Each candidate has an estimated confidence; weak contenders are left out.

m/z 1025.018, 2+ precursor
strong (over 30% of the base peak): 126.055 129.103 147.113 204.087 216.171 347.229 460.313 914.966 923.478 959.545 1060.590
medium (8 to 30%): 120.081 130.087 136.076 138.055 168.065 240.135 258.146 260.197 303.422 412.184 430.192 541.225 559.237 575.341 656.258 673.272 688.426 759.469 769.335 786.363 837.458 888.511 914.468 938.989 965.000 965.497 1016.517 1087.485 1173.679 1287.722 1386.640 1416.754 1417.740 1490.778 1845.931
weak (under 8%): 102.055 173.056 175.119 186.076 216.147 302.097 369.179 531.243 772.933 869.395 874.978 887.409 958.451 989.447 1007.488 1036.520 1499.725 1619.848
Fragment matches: y1 (147.113) | y2 (260.197) | y3 (347.229) | y4 (460.313) | y5 (575.341) | y6 (688.426) | y7 (759.469) | y8 (888.511) | y9 (959.545) | y10 (1060.590) | y11 (1173.679) | y12 (1490.778) | y13 (1619.848) | y15++ (938.989) | b2 (173.056) | b3 (302.097) | b4 (430.192) | b5 (559.237) | b7 (989.447) | y1-H2O (129.103) | y1-NH3 (130.087) | b4-H2O (412.184) | b5-H2O (541.225) | b13-H2O++ (786.363) | a5 (531.243) | precursor-NH3++ (1016.517) | internal EK-H2O (240.135) | internal EK (258.146) | Imm-E (102.055)
Sequence: GDEKEN(hexnac)ITAEALDLSLK, 80%
Observed mass: 2048.021 Da

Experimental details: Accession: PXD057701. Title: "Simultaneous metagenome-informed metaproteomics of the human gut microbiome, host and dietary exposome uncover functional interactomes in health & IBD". Species listed for the study: Homo sapiens and Mus musculus. Digestion: trypsin. Fragmented by HCD.